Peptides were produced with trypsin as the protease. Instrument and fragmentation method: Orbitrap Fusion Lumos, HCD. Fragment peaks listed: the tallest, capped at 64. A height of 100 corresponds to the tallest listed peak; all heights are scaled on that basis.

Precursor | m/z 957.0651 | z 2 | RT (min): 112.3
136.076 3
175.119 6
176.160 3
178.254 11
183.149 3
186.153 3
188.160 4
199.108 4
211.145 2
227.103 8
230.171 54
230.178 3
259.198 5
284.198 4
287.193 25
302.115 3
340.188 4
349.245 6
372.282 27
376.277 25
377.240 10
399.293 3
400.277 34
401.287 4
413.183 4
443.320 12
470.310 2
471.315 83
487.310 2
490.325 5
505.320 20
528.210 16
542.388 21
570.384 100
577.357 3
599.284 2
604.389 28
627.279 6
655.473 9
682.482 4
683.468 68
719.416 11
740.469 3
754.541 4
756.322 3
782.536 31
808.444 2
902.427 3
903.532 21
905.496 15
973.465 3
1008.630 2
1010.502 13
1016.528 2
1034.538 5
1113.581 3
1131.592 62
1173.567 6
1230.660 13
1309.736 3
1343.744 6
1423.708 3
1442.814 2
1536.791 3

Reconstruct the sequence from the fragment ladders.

For precursor m/z 957.0651 and charge 2+: neutral mass 1912.116 Da.

y ladder (C-terminus first), start = water + proton (19.018):
y1 376.277: +357.259 = K(+229.16)
y2 505.320: +129.043 = E
y3 604.389: +99.069 = V
y4 719.416: +115.027 = D
y5 905.496: +186.080 = W
y6 1034.538: +129.042 = E
y7 1131.592: +97.054 = P
y8 1230.660: +99.068 = V
y9 1343.744: +113.084 = L/I
y10 1442.814: +99.070 = V
Difference between MH+ and the last y ion: 470.31 = maybe L/I + Q, after taking off the terminal +229.16; order not shown

Reading from the N-terminal end, the b series starts at a proton (1.007):
b1 287.193: +286.186 = G with the terminal +229.16
b2 400.277: +113.084 = L/I
b3 471.315: +71.038 = A
b4 570.384: +99.069 = V
b5 683.468: +113.084 = L/I
b6 782.536: +99.068 = V
b8 1008.630: +226.094 = maybe E + P; order not shown
b10 1309.736: +301.106 = maybe D + W; order not shown
Delta mass, final b ion to full peptide (MH+ minus water): 585.38 = a gap, left open

The peptide in the match is [TMT6plex]-GIAVIVPEWDVEK[TMT6plex], at 1912.108 Da by calculation. Note that the steps do not separate L from I.

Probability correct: 99%
Peak identities: 376.28 = y1 +K[TMT6plex]; 505.32 = y2 +E; 604.39 = y3 +V; 719.42 = y4 +D; 905.50 = y5 +W; 1034.54 = y6 +E; 1131.59 = y7 +P; 1230.66 = y8 +V; 1343.74 = y9 +I; 1442.81 = y10 +V; 287.19 = b1 +[TMT6plex]-G; 400.28 = b2 +I; 471.32 = b3 +A; 570.38 = b4 +V; 683.47 = b5 +I; 782.54 = b6 +V; 1008.63 = b8 +PE; 1309.74 = b10 +WD; 487.31 = y2-H2O; 1016.53 = y6-H2O; 1113.58 = y7-H2O; 259.20 = a1; 372.28 = a2; 443.32 = a3; 542.39 = a4; 655.47 = a5; 754.54 = a6; 199.11 = internal-PE-CO; 227.10 = internal-PE; 284.20 = internal-IAV; 302.12 = internal-WD; 413.18 = internal-PEW; 528.21 = internal-PEWD; 627.28 = internal-PEWDV; 756.32 = internal-PEWDVE; 230.17 = tag ion
Further peaks fit a co-eluting peptide: [TMT6plex]-FLSSGSSDYPIELLR, 2+, precursor 957.02. Ions: 175.12 = y1; 401.29 = y3; 490.33 = b2; 577.36 = b3; 740.47 = y6; 808.44 = b6; 903.53 = y7; 1010.50 = b8; 1173.57 = b9; 1423.71 = y13; 1536.79 = y14